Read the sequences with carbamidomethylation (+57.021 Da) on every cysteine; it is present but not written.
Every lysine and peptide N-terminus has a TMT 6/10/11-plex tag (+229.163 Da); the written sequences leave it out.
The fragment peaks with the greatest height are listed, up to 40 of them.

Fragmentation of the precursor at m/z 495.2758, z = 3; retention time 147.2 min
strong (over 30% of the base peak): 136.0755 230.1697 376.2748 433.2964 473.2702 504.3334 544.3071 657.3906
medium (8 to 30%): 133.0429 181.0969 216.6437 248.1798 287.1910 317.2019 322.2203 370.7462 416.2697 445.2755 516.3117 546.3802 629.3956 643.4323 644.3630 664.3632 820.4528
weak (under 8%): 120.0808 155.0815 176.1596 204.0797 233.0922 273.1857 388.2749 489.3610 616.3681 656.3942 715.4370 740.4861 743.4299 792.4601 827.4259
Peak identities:
y1 +K	376.27
y2 +G	433.30
y3 +A	504.33
y4 +C	664.36
y5 +Y	827.43
b1 +G	287.19
b2 +W	473.27
b3 +A	544.31
b4 +L	657.39
b5 +Y	820.45
y2-NH3	416.27
a2	445.28
a3	516.31
a4	629.40
a5	792.46
Imm-C(cam)	133.04
Imm-Y	136.08
tag ion	230.17
Candidates:
  GWALYCAGK (confidence 0.99)
Mods: only the fixed ones
Formula: C63[13C]8H108N14[15N]2O16S
Calculated mass: 1482.8059 Da
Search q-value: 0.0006
Organism: Homo sapiens
Neutral mass: 1482.806 Da
Stretches of unproven order: none

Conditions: Sampled organism(s): Homo sapiens. Sample conditions: material: lung tissue; clinical group: never-smoker lung adenocarcinoma without EGFR or ALK alteration; extract: tryptic peptides, high-pH reversed-phase fraction, global proteome; fraction: 24. enzyme=trypsin. Which instrument and fragmentation? Q Exactive and HCD.